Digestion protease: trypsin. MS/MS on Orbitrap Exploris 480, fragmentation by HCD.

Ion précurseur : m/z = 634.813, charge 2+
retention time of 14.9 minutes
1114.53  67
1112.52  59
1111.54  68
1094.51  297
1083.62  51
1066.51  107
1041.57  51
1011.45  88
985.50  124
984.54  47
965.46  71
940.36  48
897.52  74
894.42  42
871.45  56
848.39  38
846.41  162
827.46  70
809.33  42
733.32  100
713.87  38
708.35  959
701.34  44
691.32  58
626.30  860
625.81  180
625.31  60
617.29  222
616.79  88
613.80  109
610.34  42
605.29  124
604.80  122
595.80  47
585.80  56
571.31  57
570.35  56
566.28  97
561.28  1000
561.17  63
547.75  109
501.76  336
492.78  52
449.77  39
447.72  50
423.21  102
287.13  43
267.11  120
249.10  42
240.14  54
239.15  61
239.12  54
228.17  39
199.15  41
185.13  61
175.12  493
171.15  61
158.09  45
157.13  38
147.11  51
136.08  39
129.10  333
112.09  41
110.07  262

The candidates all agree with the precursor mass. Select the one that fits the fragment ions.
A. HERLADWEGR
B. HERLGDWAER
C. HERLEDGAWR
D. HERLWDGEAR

B, HERLGDWAER.

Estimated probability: 99%
Peaks accounted for: 110.07 [imm. H] | 112.09 [imm. R-17] | 158.09 [y1-17] | 175.12 [y1] | 239.12 [a2] | 249.10 [b2-18] | 267.11 [b2] | 287.13 [y2-17] | 423.21 [b3] | 447.72 [b7^2] | 501.76 [y8^2] | 547.75 [b9^2] | 561.28 [y4] | 566.28 [y9^2] | 625.81 [precursor-18^2] | 626.30 [precursor-17^2] | 691.32 [b6-17] | 708.35 [b6] | 733.32 [y6] | 846.41 [y7] | 894.42 [b7] | 965.46 [b8] | 985.50 [y8-17] | 1066.51 [a9] | 1094.51 [b9] | 1114.53 [y9-17]